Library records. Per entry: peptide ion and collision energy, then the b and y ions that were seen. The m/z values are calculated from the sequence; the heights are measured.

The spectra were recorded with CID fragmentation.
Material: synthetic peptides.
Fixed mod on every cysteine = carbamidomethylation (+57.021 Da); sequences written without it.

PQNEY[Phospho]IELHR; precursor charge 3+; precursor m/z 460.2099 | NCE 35
156.593	7	y2^2+
175.119	23	y1
213.135	25	y3^2+
226.119	18	b2
277.656	9	y4^2+
312.178	60	y2
334.198	13	y5^2+
340.162	6	b3
425.262	100	y3
455.713	2	y6^2+
469.204	26	b4
520.234	8	y7^2+
554.305	98	y4
577.255	83	y8^2+
602.755	16	b9^2+
641.285	18	y9^2+
667.389	15	y5
712.234	87	b5
825.318	35	b6
910.418	3	y6
954.360	27	b7
1067.444	7	b8

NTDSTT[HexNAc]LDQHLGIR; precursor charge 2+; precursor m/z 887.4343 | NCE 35
288.203	2	y2
345.224	34	y3
418.157	4	b4
458.309	32	y4
595.367	27	y5
658.784	8	b10^2+
678.859	19	y10^2+
715.326	13	b11^2+
722.376	28	y11^2+
723.426	100	y6
743.836	24	b12^2+
779.889	14	y12^2+
823.332	14	b6
830.413	13	y13^2+
838.453	49	y7
951.537	10	y8
1051.443	12	b8
1316.560	9	b10
1356.712	3	y10
1429.644	13	b11
1486.666	3	b12
1558.771	2	y12
1599.750	15	b13

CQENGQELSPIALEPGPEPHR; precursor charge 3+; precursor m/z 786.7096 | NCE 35
289.096	7	b2
312.178	4	y2
318.167	9	y5^2+
395.204	100	y7^2+
409.231	46	y3
418.139	10	b3
459.725	6	y8^2+
516.267	4	y9^2+
532.182	13	b4
538.273	7	y4
551.786	15	y10^2+
589.203	8	b5
608.328	3	y11^2+
635.326	19	y5
656.854	94	y12^2+
692.347	24	y6
700.370	55	y13^2+
717.262	23	b6
756.912	27	y14^2+
789.400	23	y7
821.433	19	y15^2+
846.305	13	b7
885.463	8	y16^2+
913.973	41	y17^2+
918.443	37	y8
959.389	48	b8
970.995	30	y18^2+
1031.527	34	y9
1035.516	72	y19^2+
1046.421	49	b9
1092.505	18	b20^2+
1099.545	5	y20^2+
1102.564	19	y10
1143.474	2	b10
1215.648	3	y11
1256.558	13	b11
1312.701	17	y12
1327.595	10	b12
1399.733	3	y13
1440.679	4	b13
1569.721	16	b14

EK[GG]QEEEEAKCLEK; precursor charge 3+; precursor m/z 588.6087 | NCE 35
275.139	2	y4^2+
276.155	4	y2
315.148	2	b4^2+
339.186	5	y5^2+
372.188	6	b2
374.705	63	y6^2+
389.239	3	y3
439.226	23	y7^2+
500.246	5	b3
503.747	93	y8^2+
549.270	27	y4
568.269	81	y9^2+
608.278	2	b9^2+
629.289	2	b4
632.790	76	y10^2+
677.365	15	y5
688.293	65	b10^2+
696.819	100	y11^2+
744.835	11	b11^2+
748.402	16	y6
758.332	5	b5
809.357	30	b12^2+
817.888	6	y12^2+
877.445	8	y7
1006.487	6	y8
1016.417	2	b7

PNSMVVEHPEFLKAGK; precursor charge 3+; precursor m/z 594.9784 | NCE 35
212.103	13	b2
275.171	3	y3
299.135	7	b3
396.734	2	y7^2+
403.266	1	y4
430.175	4	b4
445.261	28	y8^2+
447.711	11	b8^2+
496.237	3	b9^2+
513.790	12	y9^2+
516.350	2	y5
529.244	10	b5
560.758	6	b10^2+
578.311	21	y10^2+
628.312	34	b6
663.419	6	y6
677.380	48	y12^2+
742.900	24	y13^2+
754.882	3	b13^2+
757.355	6	b7
786.416	100	y14^2+
790.401	3	b14^2+
792.461	2	y7
818.911	10	b15^2+
843.438	47	y15^2+
889.514	17	y8
894.414	9	b8
1026.573	2	y9
1155.616	1	y10

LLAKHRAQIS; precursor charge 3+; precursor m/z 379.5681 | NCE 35
219.134	1	y2
227.175	7	b2
347.193	2	y3
356.198	2	y6^2+
360.237	2	b6^2+
420.246	1	y7^2+
455.764	65	y8^2+
459.785	24	b8^2+
512.307	23	y9^2+
516.327	100	b9^2+
711.390	2	y6

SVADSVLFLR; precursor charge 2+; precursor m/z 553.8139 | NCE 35
175.119	10	y1
187.108	22	b2
258.145	6	b3
288.203	17	y2
373.172	9	b4
425.245	4	y7^2+
435.271	48	y3
460.204	12	b5
510.298	5	y9^2+
548.355	42	y4
559.272	2	b6
647.424	15	y5
672.356	19	b7
734.456	18	y6
819.425	8	b8
849.483	21	y7
920.520	100	y8
932.509	6	b9